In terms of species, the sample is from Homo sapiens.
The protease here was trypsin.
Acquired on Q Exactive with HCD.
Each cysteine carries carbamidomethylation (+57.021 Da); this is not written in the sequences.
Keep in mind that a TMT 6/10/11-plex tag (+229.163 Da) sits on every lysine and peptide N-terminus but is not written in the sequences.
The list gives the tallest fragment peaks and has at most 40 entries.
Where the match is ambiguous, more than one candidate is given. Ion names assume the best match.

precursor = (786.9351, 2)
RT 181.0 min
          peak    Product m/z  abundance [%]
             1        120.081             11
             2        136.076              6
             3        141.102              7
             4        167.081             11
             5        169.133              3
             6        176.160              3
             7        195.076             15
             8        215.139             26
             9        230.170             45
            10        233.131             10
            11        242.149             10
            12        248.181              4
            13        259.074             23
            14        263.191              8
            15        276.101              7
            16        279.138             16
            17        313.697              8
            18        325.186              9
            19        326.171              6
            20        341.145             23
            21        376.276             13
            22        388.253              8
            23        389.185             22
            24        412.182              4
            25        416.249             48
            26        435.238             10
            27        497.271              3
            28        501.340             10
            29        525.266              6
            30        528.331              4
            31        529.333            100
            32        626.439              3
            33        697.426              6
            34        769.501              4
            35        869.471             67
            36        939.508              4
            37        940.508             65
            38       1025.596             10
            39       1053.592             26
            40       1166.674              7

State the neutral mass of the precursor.
Evaluating 2 × (m/z − 1.00728) gives 1571.856 Da.

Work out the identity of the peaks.
279.138 [y(2)], 416.249 [b(1)], 529.333 [b(2)], 697.426 [b(4)], 869.471 [b(6)], 940.508 [b(7)], 1053.592 [b(8)], 1166.674 [b(9)], 215.139 [y(2)-CH4SO], 389.185 [y(3)-H2O], 388.253 [a(1)], 501.340 [a(2)], 1025.596 [a(8)], 242.149 [int LQ], 276.101 [int QM[Oxidation]], 341.145 [int PAGD], 412.182 [int PAGDA], 525.266 [int PAGDAL], 230.170 [cleaved tag]

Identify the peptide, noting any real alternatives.
1. WLPAGDALLQM[Oxidation]I (99%)

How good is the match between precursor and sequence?
-1.8 ppm, based on a calculated m/z of 786.9365.

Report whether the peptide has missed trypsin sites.
Zero.

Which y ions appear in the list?
y2.